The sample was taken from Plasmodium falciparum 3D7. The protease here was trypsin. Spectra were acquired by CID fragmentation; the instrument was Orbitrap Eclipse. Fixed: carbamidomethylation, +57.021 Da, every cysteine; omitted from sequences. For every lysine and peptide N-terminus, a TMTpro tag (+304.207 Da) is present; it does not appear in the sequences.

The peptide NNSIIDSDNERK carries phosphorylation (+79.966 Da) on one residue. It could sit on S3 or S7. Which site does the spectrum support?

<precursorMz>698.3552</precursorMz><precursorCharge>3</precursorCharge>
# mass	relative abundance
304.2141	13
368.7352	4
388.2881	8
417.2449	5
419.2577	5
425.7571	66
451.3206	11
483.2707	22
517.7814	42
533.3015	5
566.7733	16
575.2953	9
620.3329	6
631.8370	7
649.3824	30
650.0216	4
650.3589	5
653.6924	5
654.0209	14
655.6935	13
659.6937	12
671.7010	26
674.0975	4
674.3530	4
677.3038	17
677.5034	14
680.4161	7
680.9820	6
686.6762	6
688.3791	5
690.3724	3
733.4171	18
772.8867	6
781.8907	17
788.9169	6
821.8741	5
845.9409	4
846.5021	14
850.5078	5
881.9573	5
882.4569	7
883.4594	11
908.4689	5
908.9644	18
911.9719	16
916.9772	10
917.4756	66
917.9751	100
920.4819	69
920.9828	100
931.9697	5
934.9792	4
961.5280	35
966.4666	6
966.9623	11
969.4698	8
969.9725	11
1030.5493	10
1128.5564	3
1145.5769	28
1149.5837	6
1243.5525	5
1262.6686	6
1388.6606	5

Site: S7. Peptide: NNSIIDS[Phospho]DNERK. A modification at S7 accounts for y6 2+ at 566.7733, b4 at 733.4171 and b6 at 961.5280, whereas one at S3 does not.

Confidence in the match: confident
Fragment ions: 304.2141 y2 2+; 368.7352 y3 2+; 417.2449 y4-NH3 2+; 419.2577 b1; 425.7571 y4 2+; 451.3206 y1; 483.2707 y5 2+; 517.7814 y6-H3PO4 2+; 533.3015 b2; 566.7733 y6 2+; 575.2953 y7-H3PO4 2+; 620.3329 b3; 631.8370 y8-H3PO4 2+; 688.3791 y9-H3PO4 2+; 733.4171 b4; 772.8867 b11-H3PO4 2+; 788.9169 y11-H3PO4 2+; 821.8741 b11 2+; 846.5021 b5; 850.5078 y4; 961.5280 b6; 1030.5493 b7-H3PO4; 1145.5769 b8-H3PO4; 1149.5837 y7-H3PO4; 1243.5525 b8; 1262.6686 y8-H3PO4; 1388.6606 b10-H3PO4